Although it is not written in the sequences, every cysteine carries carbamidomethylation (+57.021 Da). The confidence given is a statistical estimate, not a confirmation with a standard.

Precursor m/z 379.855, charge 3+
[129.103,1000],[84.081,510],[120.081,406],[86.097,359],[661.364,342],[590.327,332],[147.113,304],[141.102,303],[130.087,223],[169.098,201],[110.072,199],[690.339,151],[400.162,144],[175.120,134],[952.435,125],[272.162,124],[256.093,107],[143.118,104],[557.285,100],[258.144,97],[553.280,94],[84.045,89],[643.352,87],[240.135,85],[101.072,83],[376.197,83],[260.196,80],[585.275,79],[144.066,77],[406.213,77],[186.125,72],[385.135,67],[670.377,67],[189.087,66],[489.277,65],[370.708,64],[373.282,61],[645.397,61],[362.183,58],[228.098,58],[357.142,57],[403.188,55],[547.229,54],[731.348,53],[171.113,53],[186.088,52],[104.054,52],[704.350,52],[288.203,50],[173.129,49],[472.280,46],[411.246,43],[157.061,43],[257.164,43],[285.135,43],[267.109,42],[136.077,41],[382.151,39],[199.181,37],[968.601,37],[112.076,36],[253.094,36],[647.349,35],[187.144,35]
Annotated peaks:
147.113: y1
406.213: y3
553.280: y4
690.339: y5
403.188: y6^2
952.435: y7
186.125: b2
585.275: b5
129.103: y1-H2O
130.087: y1-NH3
258.144: y2-NH3
169.098: b2-NH3
557.285: a5
400.162: internal FDH
547.229: internal FDHF
84.045: Imm-Q-NH3
84.081: Imm-K-NH3
101.072: Imm-Q
104.054: Imm-M
110.072: Imm-H
120.081: Imm-F
Peptide candidates:
1. GKFDHFMQK - 99%
Elemental formula: C52H76N14O13S
Monoisotopic mass: 1136.5437 Da
Matched intensity: 53%
Bond coverage: 6 of 8
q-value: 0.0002
Precursor neutral mass: 1136.543 Da
Order not shown by the fragments: G1-K2, M7-Q8

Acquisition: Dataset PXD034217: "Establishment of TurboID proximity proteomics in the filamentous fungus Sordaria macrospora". organism=Sordaria macrospora. Sample details: material: mycelium; medium: Sordaria Westergaard's medium with 50 nM biotin and 40 mg/L arginine; time: 4 days growth; treatment: biotin boost 10 µM, 30 min; extract: biotin affinity purification (Strep-Tactin). Cleavage enzyme: trypsin. Tandem mass spectra were obtained on Q Exactive HF. Charge deconvolution was applied to those fragments whose charge was readable.